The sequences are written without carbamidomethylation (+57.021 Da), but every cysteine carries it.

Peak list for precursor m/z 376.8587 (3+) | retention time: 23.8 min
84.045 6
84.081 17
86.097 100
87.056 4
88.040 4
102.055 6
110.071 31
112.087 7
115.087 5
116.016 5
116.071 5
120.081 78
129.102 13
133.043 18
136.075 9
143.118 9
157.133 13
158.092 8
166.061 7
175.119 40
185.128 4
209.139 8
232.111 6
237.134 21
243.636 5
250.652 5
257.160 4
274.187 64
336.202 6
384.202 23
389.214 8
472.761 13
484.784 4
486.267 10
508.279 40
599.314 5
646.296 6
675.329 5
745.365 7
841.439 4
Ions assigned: y1 = 175.119, y2 = 274.187, y3 = 389.214, y4 = 486.267, y4^2 = 243.636, y5 = 646.296, y6 = 745.365, b3 = 384.202, y1-17 = 158.092, y2-17 = 257.160, int. VH-28 = 209.139, int. VH = 237.134, int. VHV = 336.202, Imm-D = 88.040, Imm-H = 110.071, Imm-R-17 = 112.087, Imm-F = 120.081, Imm-C(cam) = 133.043
Potential peptides:
- FVHVCPDVR (high)
Modifications: only the fixed ones
Molecular formula: C50H77N15O13S
Calculated mass: 1127.5546 Da
Share of listed intensity explained: 55%
Protein: Uncharacterized protein (PTTT1_LOCUS22972, A0A8J9TCR5)
Protein positions: 339-347
Taxon: Phaeodactylum tricornutum
Measured neutral mass: 1127.554 Da
Stretches of unproven order: F1-H3

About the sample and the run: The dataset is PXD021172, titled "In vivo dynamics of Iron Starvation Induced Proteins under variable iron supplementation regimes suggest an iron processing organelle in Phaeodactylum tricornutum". Sampled organism(s): Phaeodactylum tricornutum. Conditions of this sample: material: cells. Cleavage enzyme: trypsin. The instrument used was Q Exactive Plus.